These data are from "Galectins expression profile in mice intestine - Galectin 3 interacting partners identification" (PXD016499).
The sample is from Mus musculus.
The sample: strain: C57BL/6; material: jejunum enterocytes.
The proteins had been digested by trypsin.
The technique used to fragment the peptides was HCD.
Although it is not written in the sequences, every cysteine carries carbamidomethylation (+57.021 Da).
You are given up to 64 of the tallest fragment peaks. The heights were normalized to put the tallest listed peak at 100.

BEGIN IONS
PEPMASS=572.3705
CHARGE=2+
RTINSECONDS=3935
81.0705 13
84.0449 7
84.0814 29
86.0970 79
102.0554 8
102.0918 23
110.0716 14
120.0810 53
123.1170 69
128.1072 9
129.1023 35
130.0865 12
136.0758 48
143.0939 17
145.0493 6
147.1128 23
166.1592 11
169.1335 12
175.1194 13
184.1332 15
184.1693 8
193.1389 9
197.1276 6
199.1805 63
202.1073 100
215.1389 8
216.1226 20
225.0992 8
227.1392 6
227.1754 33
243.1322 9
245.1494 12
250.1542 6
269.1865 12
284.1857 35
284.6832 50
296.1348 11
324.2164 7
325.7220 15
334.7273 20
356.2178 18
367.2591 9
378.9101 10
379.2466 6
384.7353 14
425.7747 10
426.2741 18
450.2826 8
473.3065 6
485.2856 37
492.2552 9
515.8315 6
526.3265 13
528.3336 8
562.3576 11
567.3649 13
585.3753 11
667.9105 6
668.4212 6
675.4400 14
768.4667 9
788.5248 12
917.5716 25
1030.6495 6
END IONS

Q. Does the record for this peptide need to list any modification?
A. No reportable modification.

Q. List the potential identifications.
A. ILEIISSLKK
Assignment confidence: almost certain
Other candidates: -

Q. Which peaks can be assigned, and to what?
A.
- 147.11: y1
- 562.36: y5
- 675.44: y6
- 788.52: y7
- 917.57: y8
- 1030.65: y9
- 515.83: y9++
- 227.18: b2
- 356.22: b3
- 129.10: y1-H2O
- 130.09: y1-NH3
- 450.28: y8-H2O++
- 199.18: a2
- 84.04: E-H2O immonium
- 84.08: K-NH3 immonium
- 86.10: L/I immonium
- 102.06: E immonium

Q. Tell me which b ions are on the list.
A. b2 and b3.